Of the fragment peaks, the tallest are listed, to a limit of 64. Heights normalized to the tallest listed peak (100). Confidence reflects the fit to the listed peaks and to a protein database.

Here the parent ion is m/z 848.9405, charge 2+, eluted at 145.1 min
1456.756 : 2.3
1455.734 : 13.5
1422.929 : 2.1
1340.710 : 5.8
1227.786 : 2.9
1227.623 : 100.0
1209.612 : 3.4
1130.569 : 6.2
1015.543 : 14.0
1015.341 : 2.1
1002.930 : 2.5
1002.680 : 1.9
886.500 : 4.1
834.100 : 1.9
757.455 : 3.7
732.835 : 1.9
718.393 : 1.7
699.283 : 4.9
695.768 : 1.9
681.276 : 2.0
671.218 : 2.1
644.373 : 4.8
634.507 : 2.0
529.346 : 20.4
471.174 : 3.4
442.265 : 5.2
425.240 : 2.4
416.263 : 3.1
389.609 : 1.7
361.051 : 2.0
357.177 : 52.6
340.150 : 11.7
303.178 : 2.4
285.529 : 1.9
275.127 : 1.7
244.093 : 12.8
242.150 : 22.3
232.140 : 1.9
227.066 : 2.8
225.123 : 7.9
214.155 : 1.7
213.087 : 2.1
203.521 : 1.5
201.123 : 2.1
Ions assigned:
  232.14 y2 +GR
  303.18 y3 +A
  416.26 y4 +L
  529.35 y5 +L
  644.37 y6 +D
  757.46 y7 +L
  886.50 y8 +E
  1015.54 y9 +E
  1130.57 y10 +D
  1227.62 y11 +P
  1340.71 y12 +I
  1455.73 y13 +D
  242.15 b2 +LQ
  357.18 b3 +D
  1209.61 y11-18
  225.12 b2-17
  340.15 b3-17
  214.16 a2
  213.09 internal-PD
  244.09 internal-QD
  471.17 internal-PDEE
  699.28 internal-PDEELD
Candidates, best first:
1) LQDIPDEELDLLAGR - almost certain, 99%
Mods: none; Elemental formula: C73H121N19O27; Calculated mass: 1695.8679 Da; Precursor mass error: -0.9 ppm; Intensity explained: 86%; Cleavages seen: 12 of 14; Protein: Alpha-amylase family protein (CT0304, Q8KFM2); Taxon: Chlorobaculum tepidum; Order not shown by the fragments: L1-Q2, G14-R15

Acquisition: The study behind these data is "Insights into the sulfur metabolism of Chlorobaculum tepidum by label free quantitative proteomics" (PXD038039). Material from Chlorobaculum tepidum TLS was analysed. Proteins were subjected to digestion with trypsin. Precursor fragmentation: HCD.